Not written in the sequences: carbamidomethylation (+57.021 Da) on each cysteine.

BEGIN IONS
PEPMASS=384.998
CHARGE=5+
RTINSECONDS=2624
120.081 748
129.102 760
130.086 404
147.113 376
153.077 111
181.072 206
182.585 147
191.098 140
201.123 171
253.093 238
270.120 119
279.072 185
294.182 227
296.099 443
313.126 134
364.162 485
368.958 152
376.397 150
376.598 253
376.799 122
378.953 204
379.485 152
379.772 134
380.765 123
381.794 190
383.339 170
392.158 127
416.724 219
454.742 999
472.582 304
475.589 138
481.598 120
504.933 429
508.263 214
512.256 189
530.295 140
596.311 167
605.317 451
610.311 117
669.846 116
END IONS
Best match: [+43.0058]-HDIPVRHDVRAAGCFK (80%)
Neutral mass: 1919.954 Da
Fragment assignments: {"120.08": "Imm-F", "129.10": "y1-H2O", "130.09": "y1-NH3", "147.11": "y1", "153.08": "a1", "181.07": "b1", "253.09": "internal HD", "294.18": "y2", "296.10": "b2", "454.74": "y8++", "472.58": "y12+++", "504.93": "y13+++", "508.26": "internal VRHD", "512.26": "y9++", "605.32": "internal PVRHD"}

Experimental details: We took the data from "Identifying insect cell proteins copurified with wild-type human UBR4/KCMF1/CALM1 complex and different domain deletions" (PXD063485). The sample originates from Trichoplusia ni. The sample: strain: High Five cells; material: purified recombinant human UBR4/KCMF1/CALM1 complex with copurified insect proteins; extract: HisTrap affinity and size-exclusion purification. Protease for the digest: trypsin. Run on Orbitrap Exploris 480, fragmented with HCD.